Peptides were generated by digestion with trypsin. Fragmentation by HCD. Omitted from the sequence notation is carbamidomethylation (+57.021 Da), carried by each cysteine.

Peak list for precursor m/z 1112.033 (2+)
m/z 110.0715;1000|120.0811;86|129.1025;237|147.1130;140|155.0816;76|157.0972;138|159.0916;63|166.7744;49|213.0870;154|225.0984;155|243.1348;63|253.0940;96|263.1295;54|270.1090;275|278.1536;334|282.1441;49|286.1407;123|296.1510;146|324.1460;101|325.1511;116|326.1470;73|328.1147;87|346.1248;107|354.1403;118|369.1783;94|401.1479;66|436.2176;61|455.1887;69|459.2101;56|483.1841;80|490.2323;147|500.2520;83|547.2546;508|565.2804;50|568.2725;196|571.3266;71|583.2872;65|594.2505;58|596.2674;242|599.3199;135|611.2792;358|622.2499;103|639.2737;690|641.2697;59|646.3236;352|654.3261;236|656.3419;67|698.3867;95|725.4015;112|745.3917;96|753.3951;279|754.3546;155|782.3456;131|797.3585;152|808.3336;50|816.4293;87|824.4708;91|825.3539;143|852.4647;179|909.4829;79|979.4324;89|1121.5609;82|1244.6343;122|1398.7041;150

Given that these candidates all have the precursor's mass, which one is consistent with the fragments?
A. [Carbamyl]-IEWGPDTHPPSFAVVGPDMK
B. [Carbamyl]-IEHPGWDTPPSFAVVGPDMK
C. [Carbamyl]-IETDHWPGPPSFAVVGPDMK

Result: C, [Carbamyl]-IETDHWPGPPSFAVVGPDMK.

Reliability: 99%
Explained peaks: 110.0715: imm H | 639.2737: b5+ | 547.2546: y5+ | 611.2792: a5+ | 646.3236: y6+ | 278.1536: y2+ | 270.1090: GPD internal | 129.1025: a1+ | 225.0984: DH-CO internal | 213.0870: PD internal | 797.3585: a6+ | 1398.7041: y14+ | 490.2323: y4+ | 296.1510: HW-CO internal | 825.3539: b6+ | 147.1130: y1+ | 157.0972: b1+ | 599.3199: PPSFAV internal | 286.1407: b2+ | 1244.6343: y12+ | 354.1403: TDH internal | 346.1248: ETD internal | 324.1460: HW internal | 253.0940: DH internal | 745.3917: y7+ | 369.1783: b3-H2O+ | 979.4324: b8+ | 816.4293: y8+ | 328.1147: ETD-H2O internal | 120.0811: imm F | 500.2520: PPSFA internal | 483.1841: ETDH internal | 155.0816: PG internal | 401.1479: GPDM internal | 583.2872: PGPPSF internal | 159.0916: imm W | 436.2176: PGPPS internal | 282.1441: PPS internal